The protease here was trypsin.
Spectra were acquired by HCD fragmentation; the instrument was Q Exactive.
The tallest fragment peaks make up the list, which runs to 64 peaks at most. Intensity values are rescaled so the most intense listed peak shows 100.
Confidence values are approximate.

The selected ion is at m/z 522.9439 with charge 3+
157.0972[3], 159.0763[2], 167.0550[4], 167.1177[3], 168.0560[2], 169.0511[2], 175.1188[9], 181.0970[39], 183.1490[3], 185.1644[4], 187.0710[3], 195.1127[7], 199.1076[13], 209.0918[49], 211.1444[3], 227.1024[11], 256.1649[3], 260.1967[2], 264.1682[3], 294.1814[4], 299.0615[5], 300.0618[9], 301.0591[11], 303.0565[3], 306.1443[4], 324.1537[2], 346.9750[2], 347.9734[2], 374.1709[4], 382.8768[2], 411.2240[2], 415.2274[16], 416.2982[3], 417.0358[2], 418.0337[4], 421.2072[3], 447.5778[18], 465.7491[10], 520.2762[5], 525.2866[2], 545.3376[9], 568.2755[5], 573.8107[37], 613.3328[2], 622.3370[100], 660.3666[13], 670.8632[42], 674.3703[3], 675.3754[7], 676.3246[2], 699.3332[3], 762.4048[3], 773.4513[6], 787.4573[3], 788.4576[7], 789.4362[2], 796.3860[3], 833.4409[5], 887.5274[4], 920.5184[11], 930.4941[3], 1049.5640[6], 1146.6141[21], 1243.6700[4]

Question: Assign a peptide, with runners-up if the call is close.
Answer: EPPPPEFIDELKR
ID confidence: 0.99

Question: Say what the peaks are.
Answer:
167.1177 PP-CO internal
175.1188 y1
195.1127 PP internal
199.1076 a2
209.0918 b2-H2O
227.1024 b2
264.1682 y4-H2O^2
306.1443 b3-H2O
324.1537 b3
374.1709 PEF internal
415.2274 y10^3
416.2982 y3
421.2072 b4
447.5778 y11^3
525.2866 y8^2
545.3376 y4
568.2755 PPPEF internal
573.8107 y9^2
613.3328 y10-H2O^2
622.3370 y10^2
660.3666 y5
670.8632 y11^2
699.3332 PPEFID internal
773.4513 y6
920.5184 y7
1049.5640 y8
1146.6141 y9
1243.6700 y10